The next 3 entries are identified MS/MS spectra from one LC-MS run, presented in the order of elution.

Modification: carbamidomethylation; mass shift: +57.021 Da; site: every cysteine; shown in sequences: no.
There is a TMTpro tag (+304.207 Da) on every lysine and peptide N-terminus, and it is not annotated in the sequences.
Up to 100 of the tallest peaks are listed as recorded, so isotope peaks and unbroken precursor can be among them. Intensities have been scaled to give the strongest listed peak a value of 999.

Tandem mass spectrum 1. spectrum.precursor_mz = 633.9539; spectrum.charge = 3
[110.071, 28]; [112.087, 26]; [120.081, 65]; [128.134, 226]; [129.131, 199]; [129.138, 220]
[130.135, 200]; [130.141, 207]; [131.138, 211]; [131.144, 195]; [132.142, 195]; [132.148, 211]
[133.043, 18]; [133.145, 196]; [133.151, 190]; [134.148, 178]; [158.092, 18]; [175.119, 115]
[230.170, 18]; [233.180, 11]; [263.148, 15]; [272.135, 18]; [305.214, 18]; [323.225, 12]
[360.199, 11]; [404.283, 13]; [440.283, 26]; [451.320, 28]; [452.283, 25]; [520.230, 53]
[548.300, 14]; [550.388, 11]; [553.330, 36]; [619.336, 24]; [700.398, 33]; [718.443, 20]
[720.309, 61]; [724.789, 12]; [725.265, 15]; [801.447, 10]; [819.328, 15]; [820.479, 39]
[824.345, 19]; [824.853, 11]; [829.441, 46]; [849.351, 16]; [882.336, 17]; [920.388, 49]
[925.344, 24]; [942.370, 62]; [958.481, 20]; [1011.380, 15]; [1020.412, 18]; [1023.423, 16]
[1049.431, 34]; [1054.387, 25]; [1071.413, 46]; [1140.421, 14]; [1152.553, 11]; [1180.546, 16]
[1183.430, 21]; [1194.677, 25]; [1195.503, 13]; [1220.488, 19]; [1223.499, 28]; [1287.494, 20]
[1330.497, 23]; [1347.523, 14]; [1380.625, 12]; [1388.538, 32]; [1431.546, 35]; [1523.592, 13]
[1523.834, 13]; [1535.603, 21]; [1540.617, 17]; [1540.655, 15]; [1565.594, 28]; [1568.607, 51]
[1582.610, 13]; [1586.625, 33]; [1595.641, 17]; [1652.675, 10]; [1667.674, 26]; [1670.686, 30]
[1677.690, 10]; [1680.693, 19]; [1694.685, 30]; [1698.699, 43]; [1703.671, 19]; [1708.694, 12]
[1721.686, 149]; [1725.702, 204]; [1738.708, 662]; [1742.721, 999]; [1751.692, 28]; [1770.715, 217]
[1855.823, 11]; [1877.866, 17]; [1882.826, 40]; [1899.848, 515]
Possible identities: {"FTFEEAEAECANR plus a sodium ion in place of a proton (+21.982 Da), site not determined": "good"}
Protein: Versican core protein (Fragments) (Vcan, Q9ERB4)
Assigned peaks:
| m/z | ion |
|---|---|
| 1899.85 | parent |
| 128.13 | reporter |
| 129.14 | reporter |
| 131.14 | reporter |
| 132.15 | reporter |
| 130.14 | reporter |
| 130.14 | reporter |
| 129.13 | reporter |
| 133.15 | reporter |
| 131.14 | reporter |
| 132.14 | reporter |
| 133.15 | reporter |
| 134.15 | reporter |
| 175.12 | y1 |
| 120.08 | Imm-F |
| 720.31 | y6 |
| 520.23 | y4 |
| 920.39 | y8 |
| 829.44 | b4 |
| 1071.41 | y9 |
| 553.33 | b2 |
| 1431.55 | y12-NH3 |
| 700.40 | b3 |
| 112.09 | Imm-R-NH3 |
| 1054.39 | y9-NH3 |
| 452.28 | b1 |
| 1330.50 | y11-NH3 |
| 1183.43 | y10-NH3 |
| 133.04 | Imm-C(cam) |
| 305.21 | tag ion |
| 272.14 | y2-NH3 |
| 158.09 | y1-NH3 |
| 1180.55 | b7 |
| 849.35 | y7 |
| 1540.66 | b10 |
| 1347.52 | y11 |
| 1380.63 | b9 |
| 1708.69 | b12-NH3 |
| 724.79 | y12(2+) |
| 360.20 | y3 |
| 1152.55 | a7 |
| 801.45 | a4 |

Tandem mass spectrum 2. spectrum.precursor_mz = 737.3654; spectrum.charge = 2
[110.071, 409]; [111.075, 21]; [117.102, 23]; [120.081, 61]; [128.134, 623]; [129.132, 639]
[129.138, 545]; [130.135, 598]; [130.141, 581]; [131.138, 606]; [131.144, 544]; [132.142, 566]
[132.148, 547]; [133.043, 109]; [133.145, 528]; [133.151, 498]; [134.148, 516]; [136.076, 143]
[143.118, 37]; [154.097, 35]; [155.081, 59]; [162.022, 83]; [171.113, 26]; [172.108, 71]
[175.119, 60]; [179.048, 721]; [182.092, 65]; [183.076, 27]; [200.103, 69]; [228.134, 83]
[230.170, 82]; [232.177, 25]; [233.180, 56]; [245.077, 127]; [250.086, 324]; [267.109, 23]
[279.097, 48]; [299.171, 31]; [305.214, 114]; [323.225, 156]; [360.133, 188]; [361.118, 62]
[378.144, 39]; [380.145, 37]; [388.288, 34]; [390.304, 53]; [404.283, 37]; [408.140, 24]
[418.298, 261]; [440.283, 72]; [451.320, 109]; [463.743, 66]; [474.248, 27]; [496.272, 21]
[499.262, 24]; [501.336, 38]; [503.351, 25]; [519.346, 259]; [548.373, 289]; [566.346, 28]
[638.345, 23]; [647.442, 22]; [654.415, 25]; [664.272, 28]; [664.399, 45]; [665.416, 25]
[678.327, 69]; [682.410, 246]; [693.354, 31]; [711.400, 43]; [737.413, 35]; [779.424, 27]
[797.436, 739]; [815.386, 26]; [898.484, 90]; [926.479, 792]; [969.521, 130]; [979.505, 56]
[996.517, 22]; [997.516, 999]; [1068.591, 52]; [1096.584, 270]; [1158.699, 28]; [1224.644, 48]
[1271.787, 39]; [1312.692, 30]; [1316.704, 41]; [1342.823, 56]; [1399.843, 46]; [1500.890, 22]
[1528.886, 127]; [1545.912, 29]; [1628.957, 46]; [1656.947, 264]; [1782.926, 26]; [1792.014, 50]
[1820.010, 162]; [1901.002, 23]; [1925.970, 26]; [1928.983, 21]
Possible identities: {"LTYDEAVQAC": "firm"}
Modified residues: only the fixed ones; Calculated mass: 1472.7142 Da; Explained intensity: 80%; Protein: Hyaluronan and proteoglycan link protein 1 (Hapln1, P03994); Peptide ends: one end was not made by the enzyme
Assigned peaks:
| m/z | ion |
|---|---|
| 997.52 | b6 |
| 926.48 | b5 |
| 797.44 | b4 |
| 179.05 | y1 |
| 129.13 | reporter |
| 128.13 | reporter |
| 131.14 | reporter |
| 130.14 | reporter |
| 130.14 | reporter |
| 132.14 | reporter |
| 132.15 | reporter |
| 129.14 | reporter |
| 131.14 | reporter |
| 133.15 | reporter |
| 134.15 | reporter |
| 133.15 | reporter |
| 250.09 | y2 |
| 1096.58 | b7 |
| 418.30 | b1 |
| 519.35 | b2 |
| 682.41 | b3 |
| 360.13 | y3-H2O |
| 136.08 | Imm-Y |
| 969.52 | a6 |
| 245.08 | int. DE |
| 305.21 | tag ion |
| 133.04 | Imm-C(cam) |
| 898.48 | a5 |
| 228.13 | int. VQ |
| 172.11 | int. QA-CO |
| 200.10 | int. QA |
| 361.12 | y3-NH3 |
| 979.51 | b6-H2O |
| 390.30 | a1 |
| 1068.59 | a7 |
| 279.10 | int. YD |
| 1224.64 | b8 |
| 664.40 | b3-H2O |
| 378.14 | y3 |
| 501.34 | b2-H2O |
| 380.15 | int. TYD |
| 143.12 | int. AV-CO |
| 299.17 | int. AVQ |
| 779.42 | b4-H2O |
| 171.11 | int. AV |
| 654.42 | a3 |
| 408.14 | int. YDE |

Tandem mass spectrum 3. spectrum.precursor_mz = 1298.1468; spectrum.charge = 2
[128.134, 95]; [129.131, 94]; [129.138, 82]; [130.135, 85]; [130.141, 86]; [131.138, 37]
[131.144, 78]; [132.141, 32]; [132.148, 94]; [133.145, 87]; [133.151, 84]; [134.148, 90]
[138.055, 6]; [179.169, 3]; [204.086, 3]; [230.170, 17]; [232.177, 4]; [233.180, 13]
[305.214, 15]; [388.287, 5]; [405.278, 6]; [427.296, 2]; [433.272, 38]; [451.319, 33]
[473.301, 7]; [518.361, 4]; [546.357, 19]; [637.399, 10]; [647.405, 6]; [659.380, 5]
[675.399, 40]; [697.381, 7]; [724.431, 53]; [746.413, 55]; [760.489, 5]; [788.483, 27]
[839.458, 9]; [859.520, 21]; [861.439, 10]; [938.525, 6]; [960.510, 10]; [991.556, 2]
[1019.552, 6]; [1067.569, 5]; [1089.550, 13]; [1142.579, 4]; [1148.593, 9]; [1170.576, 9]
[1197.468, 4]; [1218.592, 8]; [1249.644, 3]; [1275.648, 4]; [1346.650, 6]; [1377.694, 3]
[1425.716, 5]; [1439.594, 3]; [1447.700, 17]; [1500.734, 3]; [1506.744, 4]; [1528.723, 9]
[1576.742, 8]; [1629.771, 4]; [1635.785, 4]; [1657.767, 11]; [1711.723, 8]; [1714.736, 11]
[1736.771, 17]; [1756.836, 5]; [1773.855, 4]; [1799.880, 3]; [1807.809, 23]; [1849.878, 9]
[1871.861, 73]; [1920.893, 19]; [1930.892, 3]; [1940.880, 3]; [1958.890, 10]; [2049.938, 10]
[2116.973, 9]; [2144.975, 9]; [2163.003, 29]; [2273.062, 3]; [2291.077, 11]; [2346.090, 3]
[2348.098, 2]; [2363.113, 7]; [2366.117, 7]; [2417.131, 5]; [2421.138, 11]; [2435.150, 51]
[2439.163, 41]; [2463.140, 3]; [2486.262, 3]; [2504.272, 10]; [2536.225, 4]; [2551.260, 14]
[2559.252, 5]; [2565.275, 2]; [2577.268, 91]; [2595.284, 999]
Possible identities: {"QLELACETQEEVDSWK + a sodium ion in place of a proton (+21.982 Da) (site open)": "good"}
Assigned peaks:
| m/z | ion |
|---|---|
| 2595.28 | parent |
| 128.13 | reporter |
| 129.13 | reporter |
| 132.15 | reporter |
| 134.15 | reporter |
| 133.15 | reporter |
| 130.14 | reporter |
| 130.14 | reporter |
| 133.15 | reporter |
| 129.14 | reporter |
| 131.14 | reporter |
| 1871.86 | b13 |
| 724.43 | y3 |
| 675.40 | b3 |
| 433.27 | b1 |
| 131.14 | reporter |
| 451.32 | y1 |
| 132.14 | reporter |
| 2163.00 | y15 |
| 788.48 | b4 |
| 1807.81 | y12 |
| 859.52 | b5 |
| 1920.89 | y13 |
| 546.36 | b2 |
| 1447.70 | y9 |
| 1736.77 | y11 |
| 305.21 | tag ion |
| 1089.55 | y6 |
| 1657.77 | b11 |
| 637.40 | y2 |
| 1958.89 | b14 |
| 2049.94 | y14 |
| 2116.97 | a15 |
| 2144.98 | b15 |
| 839.46 | y4 |
| 1148.59 | b7 |
| 1576.74 | y10 |
| 1218.59 | y7 |
| 405.28 | a1 |
| 1019.55 | b6 |
| 938.53 | y5 |
| 1346.65 | y8 |
| 647.41 | a3 |
| 1756.84 | b12 |
| 760.49 | a4 |
| 1506.74 | b10 |
| 518.36 | a2 |
| 1629.77 | a11 |
| 1377.69 | b9 |
| 1249.64 | b8 |
| 1940.88 | b14-H2O |
| 1930.89 | a14 |
| 991.56 | a6 |

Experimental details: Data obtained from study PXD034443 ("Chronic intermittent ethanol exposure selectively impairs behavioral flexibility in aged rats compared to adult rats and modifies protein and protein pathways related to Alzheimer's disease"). Origin (species): Rattus norvegicus. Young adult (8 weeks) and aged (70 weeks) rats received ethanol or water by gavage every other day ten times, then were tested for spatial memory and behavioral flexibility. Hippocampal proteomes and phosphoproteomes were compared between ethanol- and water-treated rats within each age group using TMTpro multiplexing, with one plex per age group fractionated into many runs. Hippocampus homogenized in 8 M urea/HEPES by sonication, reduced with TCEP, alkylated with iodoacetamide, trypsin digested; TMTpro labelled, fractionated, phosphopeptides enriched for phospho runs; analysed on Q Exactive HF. Sample details: material: hippocampus; time: aged (70 weeks old at start); tmt mix: ethanol gavage and water gavage rats; fraction: 16. Digested with trypsin. The instrument in this experiment was Q Exactive HF.